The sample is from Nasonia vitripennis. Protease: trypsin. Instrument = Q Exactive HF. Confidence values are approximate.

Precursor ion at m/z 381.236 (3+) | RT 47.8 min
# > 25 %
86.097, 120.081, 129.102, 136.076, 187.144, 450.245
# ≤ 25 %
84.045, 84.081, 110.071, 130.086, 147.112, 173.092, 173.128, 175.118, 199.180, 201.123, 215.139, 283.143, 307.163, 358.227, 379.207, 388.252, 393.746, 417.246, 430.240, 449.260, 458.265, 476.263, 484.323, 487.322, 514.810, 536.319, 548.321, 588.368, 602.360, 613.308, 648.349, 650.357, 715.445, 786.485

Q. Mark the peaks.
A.
175.118 y1 +R
417.246 y3 +LE
602.360 y5 +GK
715.445 y6 +L
358.227 y6²⁺
786.485 y7 +A
393.746 y7²⁺
458.265 y8²⁺ +E
514.810 y9²⁺ +I
449.260 y8-H2O²⁺
199.180 a2
84.045 E-H2O immonium
84.081 K-NH3 immonium
86.097 L/I immonium

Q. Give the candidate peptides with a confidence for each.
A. {"LIEALGKLER": "99%"}

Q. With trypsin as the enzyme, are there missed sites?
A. Count: 1. Location: after K7.

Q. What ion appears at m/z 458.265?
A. The ion at m/z 458.265 is y8²⁺, corresponding to the last 8 residues (EALGKLER), charge 2+.

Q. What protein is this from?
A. arginine kinase (A0A7M7Q194), residues 329 to 338 (shared; other genes: 1).